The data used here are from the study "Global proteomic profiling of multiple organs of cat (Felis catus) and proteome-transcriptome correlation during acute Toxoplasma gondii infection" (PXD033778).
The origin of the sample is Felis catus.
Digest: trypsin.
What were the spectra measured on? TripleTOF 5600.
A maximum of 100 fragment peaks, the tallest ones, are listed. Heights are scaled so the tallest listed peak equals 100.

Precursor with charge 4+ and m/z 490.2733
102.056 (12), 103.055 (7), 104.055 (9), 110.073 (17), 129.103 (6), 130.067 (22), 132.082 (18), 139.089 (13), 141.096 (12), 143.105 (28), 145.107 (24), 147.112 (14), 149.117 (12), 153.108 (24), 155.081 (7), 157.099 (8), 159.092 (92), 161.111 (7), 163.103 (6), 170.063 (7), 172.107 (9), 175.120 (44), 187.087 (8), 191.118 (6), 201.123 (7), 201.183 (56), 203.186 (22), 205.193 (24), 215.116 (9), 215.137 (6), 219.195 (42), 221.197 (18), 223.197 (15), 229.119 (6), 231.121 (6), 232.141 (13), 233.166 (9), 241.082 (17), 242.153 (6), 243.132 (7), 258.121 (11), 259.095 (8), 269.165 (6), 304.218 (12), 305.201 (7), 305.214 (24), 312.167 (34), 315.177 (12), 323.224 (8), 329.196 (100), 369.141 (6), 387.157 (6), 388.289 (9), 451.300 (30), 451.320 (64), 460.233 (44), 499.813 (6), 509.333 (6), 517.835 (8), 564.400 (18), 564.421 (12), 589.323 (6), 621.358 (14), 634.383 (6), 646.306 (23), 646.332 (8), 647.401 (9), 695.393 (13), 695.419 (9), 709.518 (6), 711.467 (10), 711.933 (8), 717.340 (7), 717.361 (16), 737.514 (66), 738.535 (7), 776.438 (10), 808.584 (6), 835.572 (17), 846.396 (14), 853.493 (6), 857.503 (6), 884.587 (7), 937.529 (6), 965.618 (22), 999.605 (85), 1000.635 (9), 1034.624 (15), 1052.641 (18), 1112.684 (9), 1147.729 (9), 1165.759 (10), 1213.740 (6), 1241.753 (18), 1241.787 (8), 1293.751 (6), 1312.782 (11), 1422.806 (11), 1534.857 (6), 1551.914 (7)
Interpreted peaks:
329.196 y3
159.092 W immonium
999.605 b3
737.514 b1
460.233 y4
175.120 y1
312.167 y3-17
305.214 tag ion
646.306 y5
1241.753 b5
846.396 y7
232.141 y2
102.056 E immonium
1312.782 b6
215.116 y2-17
104.055 M immonium
1112.684 b4
884.587 b2
717.340 y6
709.518 a1
1213.740 a5
Possible identities:
#1 [iTRAQ8plex]-K[iTRAQ8plex]FDIEAWMPGR (confident, 99%)
Mods: an iTRAQ 8-plex tag on the N-terminus and an iTRAQ 8-plex tag on K1
Molecular formula: C76[13C]14H140N22[15N]2O22S
Theoretical neutral mass: 1957.0705 Da
Backbone bonds with an ion: 10 of 10
Source protein: serine--tRNA ligase (TCF25, A0ABI8A7D8)
Neutral mass: 1957.064 Da